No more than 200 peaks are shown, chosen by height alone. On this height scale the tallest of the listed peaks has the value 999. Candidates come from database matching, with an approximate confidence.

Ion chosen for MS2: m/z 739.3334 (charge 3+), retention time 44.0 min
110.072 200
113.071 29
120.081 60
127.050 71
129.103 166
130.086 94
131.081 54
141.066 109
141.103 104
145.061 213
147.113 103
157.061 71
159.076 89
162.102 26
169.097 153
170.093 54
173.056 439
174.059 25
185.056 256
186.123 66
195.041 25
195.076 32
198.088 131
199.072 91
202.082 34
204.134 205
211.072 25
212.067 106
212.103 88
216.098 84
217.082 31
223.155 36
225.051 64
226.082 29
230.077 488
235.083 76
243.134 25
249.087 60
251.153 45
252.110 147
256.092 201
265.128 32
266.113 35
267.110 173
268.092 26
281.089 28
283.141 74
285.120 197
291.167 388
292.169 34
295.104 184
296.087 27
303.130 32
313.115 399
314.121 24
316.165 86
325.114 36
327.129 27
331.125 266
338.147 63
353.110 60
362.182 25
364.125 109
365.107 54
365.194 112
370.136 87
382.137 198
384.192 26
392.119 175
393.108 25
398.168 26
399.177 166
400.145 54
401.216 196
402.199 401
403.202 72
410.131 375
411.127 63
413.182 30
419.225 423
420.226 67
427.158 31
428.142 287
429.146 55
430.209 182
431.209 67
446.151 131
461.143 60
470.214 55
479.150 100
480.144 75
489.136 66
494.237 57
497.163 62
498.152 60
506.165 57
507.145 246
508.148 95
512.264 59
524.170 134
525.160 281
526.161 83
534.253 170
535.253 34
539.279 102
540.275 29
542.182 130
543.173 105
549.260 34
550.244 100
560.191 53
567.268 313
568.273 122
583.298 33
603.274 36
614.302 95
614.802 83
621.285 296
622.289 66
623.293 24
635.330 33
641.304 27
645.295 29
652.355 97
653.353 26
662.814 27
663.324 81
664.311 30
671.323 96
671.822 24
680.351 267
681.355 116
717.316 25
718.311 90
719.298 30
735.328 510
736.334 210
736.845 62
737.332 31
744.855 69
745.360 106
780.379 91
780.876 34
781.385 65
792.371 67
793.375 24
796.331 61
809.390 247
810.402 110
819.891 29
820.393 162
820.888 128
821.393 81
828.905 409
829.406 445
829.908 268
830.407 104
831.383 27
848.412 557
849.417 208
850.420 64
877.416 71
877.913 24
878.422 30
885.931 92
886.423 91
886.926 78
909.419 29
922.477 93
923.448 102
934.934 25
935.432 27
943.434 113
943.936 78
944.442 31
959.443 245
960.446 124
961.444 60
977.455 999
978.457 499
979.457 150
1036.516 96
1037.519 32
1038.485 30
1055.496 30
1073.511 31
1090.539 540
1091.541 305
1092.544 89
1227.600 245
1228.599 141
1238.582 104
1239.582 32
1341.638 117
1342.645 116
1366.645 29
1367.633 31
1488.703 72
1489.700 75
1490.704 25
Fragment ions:
- y1, 147.113
- y2, 204.134
- y3, 291.167
- y4, 419.225
- y5, 534.253
- y6, 621.285
- y7, 735.328
- y8, 848.412
- y9, 977.455
- y10, 1090.539
- y11, 1227.600
- y11^2, 614.302
- y12, 1341.638
- y12^2, 671.323
- y13, 1488.703
- y13^2, 744.855
- y14^2, 780.379
- y15^2, 828.905
- y16^2, 885.931
- y17^2, 943.434
- b2, 173.056
- b3, 230.077
- b4, 331.125
- b5, 446.151
- b6, 560.191
- y1-18, 129.103
- y1-17, 130.086
- y2-18, 186.123
- y4-18, 401.216
- y4-17, 402.199
- y6-18, 603.274
- y7-18, 717.316
- y8-17, 831.383
- y9-18, 959.443
- y10-17, 1073.511
- y12-17^2, 662.814
- y15-18^2, 819.891
- y15-17^2, 820.393
- y16-17^2, 877.416
- b3-18, 212.067
- b4-18, 313.115
- b5-18, 428.142
- b6-18, 542.182
- b6-17, 543.173
- a2, 145.061
- a3, 202.082
- a4, 303.130
- int GT-28, 131.081
- int GT-18, 141.066
- int PA-28, 141.103
- int GT, 159.076
- int PA, 169.097
- int QS-18, 198.088
- int TD-18, 199.072
- int NP, 212.103
- int QS, 216.098
- int TD, 217.082
- int HI-28, 223.155
- int IE, 243.134
- int HI, 251.153
- int NH, 252.110
- int NPA, 283.141
- int PAF, 316.165
- int DNP, 327.129
- int NHI, 365.194
- int DNPA, 398.168
- int FNH, 399.177
- int NPAF, 430.209
- int AFNH, 470.214
- int NHIE, 494.237
- int FNHI, 512.264
- int PAFNH, 567.268
- int PAFNHI, 680.351
- H immonium, 110.072
- F immonium, 120.081
- b2 iso1, 174.059
- y3 iso1, 292.169
- b4-18 iso1, 314.121
- y4-17 iso1, 403.202
- y4 iso1, 420.226
- b5-18 iso1, 429.146
- int NPAF iso1, 431.209
- y5 iso1, 535.253
- int PAFNH iso1, 568.273
- y11^2 iso1, 614.802
- y6 iso1, 622.289
- y6 iso2, 623.293
- y12^2 iso1, 671.822
- int PAFNHI iso1, 681.355
- y7 iso1, 736.334
- y7 iso2, 737.332
- y13^2 iso1, 745.360
- y14^2 iso1, 780.876
- y15-17^2 iso1, 820.888
- y15-17^2 iso2, 821.393
- y15^2 iso1, 829.406
- y15^2 iso2, 829.908
- y15^2 iso3, 830.407
- y8 iso1, 849.417
- y8 iso2, 850.420
- y16-17^2 iso1, 877.913
- y16-17^2 iso2, 878.422
- y17^2 iso1, 943.936
- y17^2 iso2, 944.442
- y9-18 iso1, 960.446
- y9-18 iso2, 961.444
- y9 iso1, 978.457
- y9 iso2, 979.457
- y10 iso1, 1091.541
- y10 iso2, 1092.544
- y11 iso1, 1228.599
- y12 iso1, 1342.645
- y13 iso1, 1489.700
- y13 iso2, 1490.704
First choice: DGGTDNPAFNHIELNSDQSGK
ID confidence: firm
Not ruled out: none found
Molecular formula: C91H138N28O37 | Monoisotopic mass: 2214.9778 Da | Precursor error: +0.3 ppm | Bonds covered: 19 of 20 | Protein match: Sodium-coupled monocarboxylate transporter 1 (SLC5A8, Q8N695) | Residues: 584-604 | Organism: Homo sapiens

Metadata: Species: Homo sapiens. Ion dissociation was performed by HCD.